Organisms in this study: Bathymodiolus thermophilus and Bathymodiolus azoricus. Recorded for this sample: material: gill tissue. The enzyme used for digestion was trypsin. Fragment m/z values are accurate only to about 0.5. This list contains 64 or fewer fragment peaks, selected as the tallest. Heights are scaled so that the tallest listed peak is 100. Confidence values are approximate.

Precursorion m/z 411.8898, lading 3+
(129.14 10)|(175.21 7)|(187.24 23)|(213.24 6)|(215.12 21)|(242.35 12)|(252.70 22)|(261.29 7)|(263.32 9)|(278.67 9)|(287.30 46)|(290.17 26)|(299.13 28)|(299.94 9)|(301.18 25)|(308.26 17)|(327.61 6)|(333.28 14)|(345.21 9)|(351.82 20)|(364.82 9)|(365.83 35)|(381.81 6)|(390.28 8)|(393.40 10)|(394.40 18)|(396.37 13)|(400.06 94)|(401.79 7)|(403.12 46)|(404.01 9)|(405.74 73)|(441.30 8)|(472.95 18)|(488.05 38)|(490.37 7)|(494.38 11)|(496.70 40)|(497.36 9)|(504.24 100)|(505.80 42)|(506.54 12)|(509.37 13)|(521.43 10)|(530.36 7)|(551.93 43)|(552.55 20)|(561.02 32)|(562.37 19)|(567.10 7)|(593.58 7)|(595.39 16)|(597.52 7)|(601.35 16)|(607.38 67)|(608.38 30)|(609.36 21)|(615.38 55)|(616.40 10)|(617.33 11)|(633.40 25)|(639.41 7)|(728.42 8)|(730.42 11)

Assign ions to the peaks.
504.24 = y4 | 403.12 = y3 | 496.70 = y8(2+) | 365.83 = b6(2+) | 561.02 = y9(2+) | 290.17 = y2 | 633.40 = y5 | 301.18 = b5(2+) | 472.95 = b8(2+) | 601.35 = b5 | 242.35 = b2 | 730.42 = b6 | 404.01 = y3+i | 175.21 = y1 | 530.36 = b9(2+)

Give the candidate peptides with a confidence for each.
{"IKDMIETLDR": "firm"}